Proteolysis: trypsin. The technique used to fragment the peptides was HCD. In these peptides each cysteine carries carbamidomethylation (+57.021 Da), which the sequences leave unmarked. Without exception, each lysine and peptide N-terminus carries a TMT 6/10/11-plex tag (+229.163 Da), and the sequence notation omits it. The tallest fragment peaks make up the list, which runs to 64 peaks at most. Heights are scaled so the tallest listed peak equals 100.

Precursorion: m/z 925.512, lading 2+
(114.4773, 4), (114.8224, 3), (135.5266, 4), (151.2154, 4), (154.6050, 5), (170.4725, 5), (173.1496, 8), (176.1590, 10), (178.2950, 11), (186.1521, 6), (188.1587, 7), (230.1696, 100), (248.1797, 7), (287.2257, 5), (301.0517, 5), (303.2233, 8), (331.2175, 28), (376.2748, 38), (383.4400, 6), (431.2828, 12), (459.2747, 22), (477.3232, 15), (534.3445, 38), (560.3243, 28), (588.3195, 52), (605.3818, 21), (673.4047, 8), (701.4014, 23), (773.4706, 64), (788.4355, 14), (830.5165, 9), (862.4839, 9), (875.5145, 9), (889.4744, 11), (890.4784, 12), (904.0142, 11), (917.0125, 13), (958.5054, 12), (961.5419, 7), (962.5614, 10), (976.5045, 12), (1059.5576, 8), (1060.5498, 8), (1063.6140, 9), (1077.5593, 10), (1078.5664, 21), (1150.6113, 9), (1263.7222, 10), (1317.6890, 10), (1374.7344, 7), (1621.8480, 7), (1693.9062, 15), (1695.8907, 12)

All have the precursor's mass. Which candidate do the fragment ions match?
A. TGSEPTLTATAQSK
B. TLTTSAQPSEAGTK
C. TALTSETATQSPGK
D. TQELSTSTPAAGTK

The answer is D, TQELSTSTPAAGTK. Matching b and y ions: 2 for A, 5 for B, 3 for C and 14 for D.

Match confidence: very strong, 99%
Explained peaks: {"tag ion": 230.1696, "y6": 773.4706, "b3": 588.3195, "y3": 534.3445, "y1": 376.2748, "a3": 560.3243, "b1": 331.2175, "b4": 701.4014, "b2": 459.2747, "y4": 605.3818, "y2": 477.3232, "b5": 788.4355, "precursor-17^2": 917.0125, "b7": 976.5045, "a2": 431.2828, "b6 iso1": 890.4784, "b7-18": 958.5054, "b6": 889.4744, "b8": 1077.5593, "a1": 303.2233, "b8-18": 1059.5576, "a4": 673.4047, "y8": 961.5419, "y12-17": 1374.7344}